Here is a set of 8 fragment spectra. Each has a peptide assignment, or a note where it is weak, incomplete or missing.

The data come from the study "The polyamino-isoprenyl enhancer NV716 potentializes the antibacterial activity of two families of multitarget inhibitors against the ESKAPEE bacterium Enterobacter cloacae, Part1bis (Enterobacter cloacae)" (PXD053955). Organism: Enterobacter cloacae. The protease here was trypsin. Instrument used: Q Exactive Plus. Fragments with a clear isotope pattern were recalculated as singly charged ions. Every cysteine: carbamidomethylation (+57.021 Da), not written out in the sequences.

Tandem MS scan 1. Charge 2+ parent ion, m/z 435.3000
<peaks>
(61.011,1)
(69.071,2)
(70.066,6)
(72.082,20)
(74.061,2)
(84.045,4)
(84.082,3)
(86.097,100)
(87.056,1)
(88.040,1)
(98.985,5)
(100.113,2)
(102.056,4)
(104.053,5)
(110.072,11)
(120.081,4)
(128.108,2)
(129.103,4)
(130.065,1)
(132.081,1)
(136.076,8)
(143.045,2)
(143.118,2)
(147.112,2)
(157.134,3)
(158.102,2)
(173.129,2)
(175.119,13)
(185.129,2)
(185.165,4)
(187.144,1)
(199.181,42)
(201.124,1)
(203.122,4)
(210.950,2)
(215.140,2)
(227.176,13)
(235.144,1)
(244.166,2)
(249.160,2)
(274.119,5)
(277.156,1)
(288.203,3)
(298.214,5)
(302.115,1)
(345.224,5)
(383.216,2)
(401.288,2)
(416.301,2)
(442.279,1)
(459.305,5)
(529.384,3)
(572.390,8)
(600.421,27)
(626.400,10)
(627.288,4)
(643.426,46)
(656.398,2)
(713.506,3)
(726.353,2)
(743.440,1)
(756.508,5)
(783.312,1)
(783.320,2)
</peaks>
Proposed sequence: IIALLK[Carbamyl]R
ID confidence: 0.85
Alternatives: none
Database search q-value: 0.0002
Neutral mass: 868.585 Da
Order taken from the database: L5-K6
Assigned peaks:
<peaks>
(61.011,1) (unknown)
(69.071,2) (unknown)
(70.066,6) (unknown)
(72.082,20) (unknown)
(74.061,2) (unknown)
(84.045,4) (unknown)
(84.082,3) (unknown)
(86.097,100) (immonium L/I)
(87.056,1) (unknown)
(88.040,1) (unknown)
(98.985,5) (unknown)
(100.113,2) (unknown)
(102.056,4) (unknown)
(104.053,5) (unknown)
(110.072,11) (unknown)
(120.081,4) (unknown)
(128.108,2) (unknown)
(129.103,4) (unknown)
(130.065,1) (unknown)
(132.081,1) (unknown)
(136.076,8) (unknown)
(143.045,2) (unknown)
(143.118,2) (unknown)
(147.112,2) (unknown)
(157.134,3) (int(IA-CO))
(158.102,2) (unknown)
(173.129,2) (unknown)
(175.119,13) (y1)
(185.129,2) (int(IA))
(185.165,4) (unknown)
(187.144,1) (unknown)
(199.181,42) (a2)
(201.124,1) (unknown)
(203.122,4) (unknown)
(210.950,2) (unknown)
(215.140,2) (unknown)
(227.176,13) (b2)
(235.144,1) (unknown)
(244.166,2) (unknown)
(249.160,2) (unknown)
(274.119,5) (unknown)
(277.156,1) (unknown)
(288.203,3) (unknown)
(298.214,5) (b3)
(302.115,1) (unknown)
(345.224,5) (unknown)
(383.216,2) (unknown)
(401.288,2) (unknown)
(416.301,2) (unknown)
(442.279,1) (y3-NH3)
(459.305,5) (y3)
(529.384,3) (unknown)
(572.390,8) (y4)
(600.421,27) (unknown)
(626.400,10) (y5-NH3)
(627.288,4) (unknown)
(643.426,46) (y5)
(656.398,2) (unknown)
(713.506,3) (unknown)
(726.353,2) (unknown)
(743.440,1) (unknown)
(756.508,5) (y6)
(783.312,1) (unknown)
(783.320,2) (unknown)
</peaks>

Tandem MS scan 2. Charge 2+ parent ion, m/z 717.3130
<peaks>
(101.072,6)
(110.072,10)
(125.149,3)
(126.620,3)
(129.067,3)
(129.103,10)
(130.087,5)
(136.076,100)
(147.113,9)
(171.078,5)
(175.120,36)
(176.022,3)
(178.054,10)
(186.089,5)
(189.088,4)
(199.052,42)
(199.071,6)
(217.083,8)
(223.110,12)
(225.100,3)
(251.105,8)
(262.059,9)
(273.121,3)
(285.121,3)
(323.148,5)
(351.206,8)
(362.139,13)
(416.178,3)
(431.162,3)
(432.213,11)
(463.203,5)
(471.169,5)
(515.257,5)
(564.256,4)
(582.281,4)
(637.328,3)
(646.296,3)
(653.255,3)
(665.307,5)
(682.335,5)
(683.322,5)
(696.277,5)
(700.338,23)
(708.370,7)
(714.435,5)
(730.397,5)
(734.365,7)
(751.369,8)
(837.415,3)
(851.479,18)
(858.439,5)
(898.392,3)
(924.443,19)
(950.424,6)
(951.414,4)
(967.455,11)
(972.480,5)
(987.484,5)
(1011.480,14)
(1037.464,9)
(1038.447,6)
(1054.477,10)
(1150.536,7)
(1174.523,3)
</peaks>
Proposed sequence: ESYSSENDK[Carbamyl]GFK
ID confidence: 0.80
Alternatives: none
Neutral mass: 1432.611 Da
Assigned peaks:
<peaks>
(101.072,6) (unknown)
(110.072,10) (unknown)
(125.149,3) (unknown)
(126.620,3) (unknown)
(129.067,3) (unknown)
(129.103,10) (y1-H2O)
(130.087,5) (y1-NH3)
(136.076,100) (immonium Y)
(147.113,9) (y1)
(171.078,5) (unknown)
(175.120,36) (unknown)
(176.022,3) (unknown)
(178.054,10) (unknown)
(186.089,5) (unknown)
(189.088,4) (a2)
(199.052,42) (unknown)
(199.071,6) (b2-H2O)
(217.083,8) (b2)
(223.110,12) (unknown)
(225.100,3) (unknown)
(251.105,8) (unknown)
(262.059,9) (unknown)
(273.121,3) (unknown)
(285.121,3) (unknown)
(323.148,5) (unknown)
(351.206,8) (y3)
(362.139,13) (b3-H2O)
(416.178,3) (unknown)
(431.162,3) (unknown)
(432.213,11) (unknown)
(463.203,5) (unknown)
(471.169,5) (unknown)
(515.257,5) (unknown)
(564.256,4) (unknown)
(582.281,4) (unknown)
(637.328,3) (y5)
(646.296,3) (unknown)
(653.255,3) (unknown)
(665.307,5) (unknown)
(682.335,5) (unknown)
(683.322,5) (unknown)
(696.277,5) (unknown)
(700.338,23) (unknown)
(708.370,7) (unknown)
(714.435,5) (unknown)
(730.397,5) (unknown)
(734.365,7) (unknown)
(751.369,8) (y6)
(837.415,3) (unknown)
(851.479,18) (unknown)
(858.439,5) (unknown)
(898.392,3) (unknown)
(924.443,19) (unknown)
(950.424,6) (y8-NH3)
(951.414,4) (unknown)
(967.455,11) (y8)
(972.480,5) (unknown)
(987.484,5) (unknown)
(1011.480,14) (unknown)
(1037.464,9) (y9-NH3)
(1038.447,6) (unknown)
(1054.477,10) (y9)
(1150.536,7) (unknown)
(1174.523,3) (unknown)
</peaks>

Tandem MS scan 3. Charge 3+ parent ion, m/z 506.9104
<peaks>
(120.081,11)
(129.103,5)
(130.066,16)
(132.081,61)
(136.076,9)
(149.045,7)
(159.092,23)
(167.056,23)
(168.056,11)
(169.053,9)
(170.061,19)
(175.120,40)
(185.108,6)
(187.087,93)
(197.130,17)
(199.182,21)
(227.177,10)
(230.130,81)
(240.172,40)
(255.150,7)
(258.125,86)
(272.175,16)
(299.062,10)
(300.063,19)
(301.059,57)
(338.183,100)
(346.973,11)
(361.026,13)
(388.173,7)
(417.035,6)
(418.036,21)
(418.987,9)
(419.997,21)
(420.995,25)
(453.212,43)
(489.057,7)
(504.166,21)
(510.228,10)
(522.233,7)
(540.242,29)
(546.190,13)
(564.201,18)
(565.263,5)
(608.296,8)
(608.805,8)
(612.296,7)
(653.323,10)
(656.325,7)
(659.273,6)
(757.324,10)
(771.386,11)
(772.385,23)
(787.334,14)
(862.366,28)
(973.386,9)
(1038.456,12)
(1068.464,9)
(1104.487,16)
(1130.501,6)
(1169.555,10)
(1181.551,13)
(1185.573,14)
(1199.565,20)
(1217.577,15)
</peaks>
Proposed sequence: no reliable match
Neutral mass: 1517.709 Da

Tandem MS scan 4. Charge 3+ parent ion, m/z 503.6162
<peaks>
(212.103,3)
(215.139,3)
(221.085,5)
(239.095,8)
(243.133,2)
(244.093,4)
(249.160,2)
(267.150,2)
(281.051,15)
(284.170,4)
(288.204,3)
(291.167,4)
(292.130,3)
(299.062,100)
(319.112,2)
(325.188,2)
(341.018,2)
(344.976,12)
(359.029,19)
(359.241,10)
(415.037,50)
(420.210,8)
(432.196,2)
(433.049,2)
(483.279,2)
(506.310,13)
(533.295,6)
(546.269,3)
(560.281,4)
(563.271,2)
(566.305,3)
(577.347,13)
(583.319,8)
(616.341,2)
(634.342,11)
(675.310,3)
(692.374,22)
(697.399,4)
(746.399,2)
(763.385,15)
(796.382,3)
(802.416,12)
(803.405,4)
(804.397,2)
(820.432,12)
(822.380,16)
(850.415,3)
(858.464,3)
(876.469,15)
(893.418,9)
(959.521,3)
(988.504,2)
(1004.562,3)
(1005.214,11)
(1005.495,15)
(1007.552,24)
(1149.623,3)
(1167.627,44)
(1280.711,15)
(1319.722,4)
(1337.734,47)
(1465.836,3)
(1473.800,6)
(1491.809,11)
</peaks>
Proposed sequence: [Carbamyl]-KGIYKLETLEGSK
ID confidence: 0.35
Alternatives: [Carbamyl]-KGIYKLETIEGSK [0.35]; K[Carbamyl]GIYKLETLEGSK [0.15]
Neutral mass: 1507.827 Da
Assigned peaks for the first candidate:
<peaks>
(212.103,3) (b2-NH3)
(215.139,3) (unknown)
(221.085,5) (unknown)
(239.095,8) (unknown)
(243.133,2) (unknown)
(244.093,4) (unknown)
(249.160,2) (unknown)
(267.150,2) (y5++)
(281.051,15) (unknown)
(284.170,4) (unknown)
(288.204,3) (unknown)
(291.167,4) (y3)
(292.130,3) (unknown)
(299.062,100) (unknown)
(319.112,2) (unknown)
(325.188,2) (b3-NH3)
(341.018,2) (unknown)
(344.976,12) (unknown)
(359.029,19) (unknown)
(359.241,10) (unknown)
(415.037,50) (unknown)
(420.210,8) (y4)
(432.196,2) (unknown)
(433.049,2) (unknown)
(483.279,2) (unknown)
(506.310,13) (unknown)
(533.295,6) (y5)
(546.269,3) (unknown)
(560.281,4) (unknown)
(563.271,2) (unknown)
(566.305,3) (unknown)
(577.347,13) (unknown)
(583.319,8) (unknown)
(616.341,2) (b5-NH3)
(634.342,11) (y6)
(675.310,3) (unknown)
(692.374,22) (unknown)
(697.399,4) (unknown)
(746.399,2) (unknown)
(763.385,15) (y7)
(796.382,3) (unknown)
(802.416,12) (unknown)
(803.405,4) (unknown)
(804.397,2) (unknown)
(820.432,12) (unknown)
(822.380,16) (unknown)
(850.415,3) (unknown)
(858.464,3) (unknown)
(876.469,15) (y8)
(893.418,9) (unknown)
(959.521,3) (b8-NH3)
(988.504,2) (unknown)
(1004.562,3) (y9)
(1005.214,11) (unknown)
(1005.495,15) (unknown)
(1007.552,24) (unknown)
(1149.623,3) (y10-H2O)
(1167.627,44) (y10)
(1280.711,15) (y11)
(1319.722,4) (y12-H2O)
(1337.734,47) (y12)
(1465.836,3) (unknown)
(1473.800,6) (unknown)
(1491.809,11) (unknown)
</peaks>

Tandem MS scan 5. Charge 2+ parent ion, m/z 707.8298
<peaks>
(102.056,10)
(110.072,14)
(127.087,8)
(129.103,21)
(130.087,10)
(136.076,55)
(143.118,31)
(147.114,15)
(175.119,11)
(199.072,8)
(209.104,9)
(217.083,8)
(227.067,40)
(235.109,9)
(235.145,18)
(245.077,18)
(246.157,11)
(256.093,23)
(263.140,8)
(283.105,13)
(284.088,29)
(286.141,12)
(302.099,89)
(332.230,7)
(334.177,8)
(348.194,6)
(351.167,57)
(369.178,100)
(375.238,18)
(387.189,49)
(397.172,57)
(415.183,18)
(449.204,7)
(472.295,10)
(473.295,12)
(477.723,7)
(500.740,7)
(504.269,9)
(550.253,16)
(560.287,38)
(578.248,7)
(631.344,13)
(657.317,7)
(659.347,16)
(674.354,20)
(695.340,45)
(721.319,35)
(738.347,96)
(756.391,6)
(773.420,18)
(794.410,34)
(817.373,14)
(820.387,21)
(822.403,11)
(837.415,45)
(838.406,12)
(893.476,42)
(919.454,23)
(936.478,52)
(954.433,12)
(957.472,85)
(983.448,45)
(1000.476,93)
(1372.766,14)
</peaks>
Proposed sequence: EDGIYVSM[Oxidation]EGK[Carbamyl]K
ID confidence: 0.90
Alternatives: none
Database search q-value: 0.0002
Neutral mass: 1413.645 Da
Order taken from the database: E1-D2, S7-E9, G10-K11
Assigned peaks:
<peaks>
(102.056,10) (a1)
(110.072,14) (unknown)
(127.087,8) (unknown)
(129.103,21) (y1-H2O)
(130.087,10) (y1-NH3)
(136.076,55) (immonium Y)
(143.118,31) (unknown)
(147.114,15) (y1)
(175.119,11) (unknown)
(199.072,8) (unknown)
(209.104,9) (unknown)
(217.083,8) (a2)
(227.067,40) (b2-H2O)
(235.109,9) (unknown)
(235.145,18) (int(YV-CO))
(245.077,18) (b2)
(246.157,11) (unknown)
(256.093,23) (unknown)
(263.140,8) (int(YV))
(283.105,13) (unknown)
(284.088,29) (b3-H2O)
(286.141,12) (int(DGI))
(302.099,89) (b3)
(332.230,7) (unknown)
(334.177,8) (int(GIY))
(348.194,6) (unknown)
(351.167,57) (unknown)
(369.178,100) (unknown)
(375.238,18) (y3)
(387.189,49) (a4)
(397.172,57) (b4-H2O)
(415.183,18) (b4)
(449.204,7) (int(DGIY))
(472.295,10) (unknown)
(473.295,12) (unknown)
(477.723,7) (unknown)
(500.740,7) (y8++)
(504.269,9) (unknown)
(550.253,16) (a5)
(560.287,38) (unknown)
(578.248,7) (b5)
(631.344,13) (unknown)
(657.317,7) (unknown)
(659.347,16) (unknown)
(674.354,20) (unknown)
(695.340,45) (unknown)
(721.319,35) (y6-NH3)
(738.347,96) (y6)
(756.391,6) (unknown)
(773.420,18) (y7-CH4SO)
(794.410,34) (unknown)
(817.373,14) (unknown)
(820.387,21) (y7-NH3)
(822.403,11) (unknown)
(837.415,45) (y7)
(838.406,12) (unknown)
(893.476,42) (unknown)
(919.454,23) (unknown)
(936.478,52) (y8-CH4SO)
(954.433,12) (unknown)
(957.472,85) (unknown)
(983.448,45) (y8-NH3)
(1000.476,93) (y8)
(1372.766,14) (unknown)
</peaks>

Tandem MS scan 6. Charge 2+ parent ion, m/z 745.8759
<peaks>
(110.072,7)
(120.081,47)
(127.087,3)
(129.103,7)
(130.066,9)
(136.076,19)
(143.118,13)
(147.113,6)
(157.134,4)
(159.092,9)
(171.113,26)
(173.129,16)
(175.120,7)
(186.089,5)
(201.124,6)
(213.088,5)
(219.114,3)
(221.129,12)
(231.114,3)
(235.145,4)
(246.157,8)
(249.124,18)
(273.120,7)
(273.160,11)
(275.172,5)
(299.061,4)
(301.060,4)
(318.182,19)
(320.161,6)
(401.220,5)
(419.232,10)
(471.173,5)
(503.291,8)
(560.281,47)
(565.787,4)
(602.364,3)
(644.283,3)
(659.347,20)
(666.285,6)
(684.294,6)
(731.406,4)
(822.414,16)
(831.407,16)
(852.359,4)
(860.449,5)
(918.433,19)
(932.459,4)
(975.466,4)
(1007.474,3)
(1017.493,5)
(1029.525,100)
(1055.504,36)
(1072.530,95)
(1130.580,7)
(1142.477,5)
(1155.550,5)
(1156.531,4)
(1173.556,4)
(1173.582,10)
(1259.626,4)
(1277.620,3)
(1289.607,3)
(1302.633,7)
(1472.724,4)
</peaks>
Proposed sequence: VAFTPDEEVGK[Carbamyl]GAK
ID confidence: 0.90
Alternatives: none
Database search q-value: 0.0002
Neutral mass: 1489.737 Da
Order taken from the database: V1-A2, P5-D6, G10-K11, G12-A13
Assigned peaks:
<peaks>
(110.072,7) (unknown)
(120.081,47) (immonium F)
(127.087,3) (unknown)
(129.103,7) (y1-H2O)
(130.066,9) (unknown)
(136.076,19) (unknown)
(143.118,13) (a2)
(147.113,6) (y1)
(157.134,4) (unknown)
(159.092,9) (unknown)
(171.113,26) (b2)
(173.129,16) (unknown)
(175.120,7) (unknown)
(186.089,5) (unknown)
(201.124,6) (y2-NH3)
(213.088,5) (int(PD))
(219.114,3) (int(AF))
(221.129,12) (int(FT-CO))
(231.114,3) (int(FT-H2O))
(235.145,4) (unknown)
(246.157,8) (unknown)
(249.124,18) (int(FT))
(273.120,7) (unknown)
(273.160,11) (unknown)
(275.172,5) (y3)
(299.061,4) (unknown)
(301.060,4) (unknown)
(318.182,19) (b3)
(320.161,6) (int(AFT))
(401.220,5) (b4-H2O)
(419.232,10) (b4)
(471.173,5) (int(PDEE))
(503.291,8) (y5)
(560.281,47) (unknown)
(565.787,4) (unknown)
(602.364,3) (y6)
(644.283,3) (unknown)
(659.347,20) (unknown)
(666.285,6) (unknown)
(684.294,6) (unknown)
(731.406,4) (y7)
(822.414,16) (unknown)
(831.407,16) (unknown)
(852.359,4) (unknown)
(860.449,5) (y8)
(918.433,19) (unknown)
(932.459,4) (unknown)
(975.466,4) (unknown)
(1007.474,3) (unknown)
(1017.493,5) (unknown)
(1029.525,100) (unknown)
(1055.504,36) (y10-NH3)
(1072.530,95) (y10)
(1130.580,7) (unknown)
(1142.477,5) (unknown)
(1155.550,5) (unknown)
(1156.531,4) (unknown)
(1173.556,4) (unknown)
(1173.582,10) (y11)
(1259.626,4) (unknown)
(1277.620,3) (unknown)
(1289.607,3) (unknown)
(1302.633,7) (y12-H2O)
(1472.724,4) (unknown)
</peaks>

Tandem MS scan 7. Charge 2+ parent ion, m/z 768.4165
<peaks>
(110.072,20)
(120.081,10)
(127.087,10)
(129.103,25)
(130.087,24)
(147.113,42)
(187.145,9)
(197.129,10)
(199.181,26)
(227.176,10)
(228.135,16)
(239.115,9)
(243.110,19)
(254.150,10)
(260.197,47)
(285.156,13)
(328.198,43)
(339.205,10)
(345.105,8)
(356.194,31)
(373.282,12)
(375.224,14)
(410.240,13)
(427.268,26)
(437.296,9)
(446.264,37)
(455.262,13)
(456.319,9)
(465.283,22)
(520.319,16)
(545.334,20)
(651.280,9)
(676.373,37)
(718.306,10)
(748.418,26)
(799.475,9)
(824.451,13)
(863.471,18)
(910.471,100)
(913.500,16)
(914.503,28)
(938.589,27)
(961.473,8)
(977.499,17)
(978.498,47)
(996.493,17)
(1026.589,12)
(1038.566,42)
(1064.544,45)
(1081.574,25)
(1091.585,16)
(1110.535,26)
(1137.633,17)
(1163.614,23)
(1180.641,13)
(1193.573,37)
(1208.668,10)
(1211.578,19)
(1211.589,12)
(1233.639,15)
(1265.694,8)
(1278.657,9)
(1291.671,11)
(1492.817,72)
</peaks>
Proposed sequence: GGIGAVK[Carbamyl]YAMVADIK
ID confidence: 0.90
Alternatives: none
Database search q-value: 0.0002
Neutral mass: 1534.818 Da
Order taken from the database: G1-I3, Y8-A9
Assigned peaks:
<peaks>
(110.072,20) (unknown)
(120.081,10) (unknown)
(127.087,10) (unknown)
(129.103,25) (y1-H2O)
(130.087,24) (y1-NH3)
(147.113,42) (y1)
(187.145,9) (unknown)
(197.129,10) (unknown)
(199.181,26) (unknown)
(227.176,10) (unknown)
(228.135,16) (b3)
(239.115,9) (unknown)
(243.110,19) (unknown)
(254.150,10) (unknown)
(260.197,47) (y2)
(285.156,13) (b4)
(328.198,43) (a5)
(339.205,10) (unknown)
(345.105,8) (unknown)
(356.194,31) (b5)
(373.282,12) (unknown)
(375.224,14) (y3)
(410.240,13) (unknown)
(427.268,26) (a6)
(437.296,9) (unknown)
(446.264,37) (y4)
(455.262,13) (b6)
(456.319,9) (unknown)
(465.283,22) (unknown)
(520.319,16) (unknown)
(545.334,20) (y5)
(651.280,9) (unknown)
(676.373,37) (y6)
(718.306,10) (unknown)
(748.418,26) (unknown)
(799.475,9) (unknown)
(824.451,13) (unknown)
(863.471,18) (unknown)
(910.471,100) (y8)
(913.500,16) (unknown)
(914.503,28) (unknown)
(938.589,27) (unknown)
(961.473,8) (unknown)
(977.499,17) (unknown)
(978.498,47) (unknown)
(996.493,17) (unknown)
(1026.589,12) (unknown)
(1038.566,42) (unknown)
(1064.544,45) (y9-NH3)
(1081.574,25) (y9)
(1091.585,16) (unknown)
(1110.535,26) (unknown)
(1137.633,17) (unknown)
(1163.614,23) (y10-NH3)
(1180.641,13) (y10)
(1193.573,37) (unknown)
(1208.668,10) (unknown)
(1211.578,19) (unknown)
(1211.589,12) (unknown)
(1233.639,15) (unknown)
(1265.694,8) (unknown)
(1278.657,9) (unknown)
(1291.671,11) (y12-NH3)
(1492.817,72) (unknown)
</peaks>

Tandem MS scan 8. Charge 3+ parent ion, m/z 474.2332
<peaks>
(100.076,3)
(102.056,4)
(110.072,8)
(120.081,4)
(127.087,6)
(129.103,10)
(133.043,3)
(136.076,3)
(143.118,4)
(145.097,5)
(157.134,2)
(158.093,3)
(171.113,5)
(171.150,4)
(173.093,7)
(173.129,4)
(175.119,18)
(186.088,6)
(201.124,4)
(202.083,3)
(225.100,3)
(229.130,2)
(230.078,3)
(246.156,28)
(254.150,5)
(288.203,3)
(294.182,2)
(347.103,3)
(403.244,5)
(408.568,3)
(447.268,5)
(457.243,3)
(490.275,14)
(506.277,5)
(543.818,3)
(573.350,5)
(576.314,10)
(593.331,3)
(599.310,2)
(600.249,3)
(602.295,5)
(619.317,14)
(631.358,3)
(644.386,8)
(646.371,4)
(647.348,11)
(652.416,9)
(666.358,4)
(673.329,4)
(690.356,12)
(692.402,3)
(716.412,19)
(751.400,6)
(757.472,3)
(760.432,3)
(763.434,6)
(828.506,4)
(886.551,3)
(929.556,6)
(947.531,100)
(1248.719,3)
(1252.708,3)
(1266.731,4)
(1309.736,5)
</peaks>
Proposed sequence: ATVADCLAESGK[Carbamyl]R
ID confidence: 0.90
Alternatives: none
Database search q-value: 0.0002
Neutral mass: 1419.678 Da
Order taken from the database: A1-T2, V3-L7, G11-K12
Assigned peaks:
<peaks>
(100.076,3) (unknown)
(102.056,4) (immonium E)
(110.072,8) (unknown)
(120.081,4) (unknown)
(127.087,6) (unknown)
(129.103,10) (unknown)
(133.043,3) (immonium C(cam))
(136.076,3) (unknown)
(143.118,4) (unknown)
(145.097,5) (a2)
(157.134,2) (unknown)
(158.093,3) (y1-NH3)
(171.113,5) (unknown)
(171.150,4) (unknown)
(173.093,7) (b2)
(173.129,4) (unknown)
(175.119,18) (y1)
(186.088,6) (unknown)
(201.124,4) (unknown)
(202.083,3) (unknown)
(225.100,3) (unknown)
(229.130,2) (unknown)
(230.078,3) (unknown)
(246.156,28) (unknown)
(254.150,5) (b3-H2O)
(288.203,3) (unknown)
(294.182,2) (unknown)
(347.103,3) (int(ADC))
(403.244,5) (y3)
(408.568,3) (unknown)
(447.268,5) (unknown)
(457.243,3) (unknown)
(490.275,14) (y4)
(506.277,5) (unknown)
(543.818,3) (unknown)
(573.350,5) (unknown)
(576.314,10) (unknown)
(593.331,3) (unknown)
(599.310,2) (unknown)
(600.249,3) (b6-H2O)
(602.295,5) (y5-NH3)
(619.317,14) (y5)
(631.358,3) (unknown)
(644.386,8) (unknown)
(646.371,4) (unknown)
(647.348,11) (unknown)
(652.416,9) (unknown)
(666.358,4) (unknown)
(673.329,4) (y6-NH3)
(690.356,12) (y6)
(692.402,3) (unknown)
(716.412,19) (unknown)
(751.400,6) (unknown)
(757.472,3) (unknown)
(760.432,3) (unknown)
(763.434,6) (unknown)
(828.506,4) (unknown)
(886.551,3) (unknown)
(929.556,6) (unknown)
(947.531,100) (unknown)
(1248.719,3) (unknown)
(1252.708,3) (unknown)
(1266.731,4) (unknown)
(1309.736,5) (unknown)
</peaks>